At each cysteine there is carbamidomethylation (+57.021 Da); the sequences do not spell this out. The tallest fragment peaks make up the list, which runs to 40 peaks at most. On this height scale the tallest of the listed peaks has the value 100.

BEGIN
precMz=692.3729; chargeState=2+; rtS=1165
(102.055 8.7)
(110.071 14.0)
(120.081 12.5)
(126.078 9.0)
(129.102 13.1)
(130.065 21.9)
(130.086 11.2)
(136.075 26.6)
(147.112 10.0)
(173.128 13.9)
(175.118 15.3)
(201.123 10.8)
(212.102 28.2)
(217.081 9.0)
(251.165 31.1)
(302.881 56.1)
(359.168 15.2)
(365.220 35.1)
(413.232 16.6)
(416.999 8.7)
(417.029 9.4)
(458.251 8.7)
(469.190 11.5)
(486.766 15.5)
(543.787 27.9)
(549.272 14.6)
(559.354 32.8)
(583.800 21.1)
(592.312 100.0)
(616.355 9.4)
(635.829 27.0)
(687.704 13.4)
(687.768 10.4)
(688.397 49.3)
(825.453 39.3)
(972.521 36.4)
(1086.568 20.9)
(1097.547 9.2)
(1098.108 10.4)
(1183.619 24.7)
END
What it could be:
- LSPNFHEAVTLR (confidence 0.99)
Monoisotopic mass: 1382.7306 Da; Explained intensity: 62%; Bond coverage: 8 of 11; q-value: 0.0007; Protein: Prostaglandin reductase-3 (Ptgr3, Q8BGC4); Precursor neutral mass: 1382.731 Da
Peak assignments: E immonium at 102.055; H immonium at 110.071; F immonium at 120.081; a2 at 173.128; y1 at 175.118; b2 at 201.123; int(PN) at 212.102; int(PNF) at 359.168; y7^2+ at 413.232; y8^2+ at 486.766; y9^2+ at 543.787; y5 at 559.354; y10-NH3^2+ at 583.800; y10^2+ at 592.312; y11^2+ at 635.829; y6 at 688.397; y7 at 825.453; y8 at 972.521; y9 at 1086.568; y10 at 1183.619

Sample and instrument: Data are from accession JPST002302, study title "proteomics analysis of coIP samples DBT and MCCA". The biological material was derived from Mus musculus. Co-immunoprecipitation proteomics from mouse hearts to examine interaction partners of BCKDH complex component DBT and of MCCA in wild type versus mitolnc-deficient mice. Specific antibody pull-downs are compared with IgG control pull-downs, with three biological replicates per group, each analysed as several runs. The sample: genotype: wild type; treatment: anti-MCCA antibody pull-down. The proteins underwent trypsin digestion. The instrument in this experiment was Q Exactive; ions were fragmented by HCD.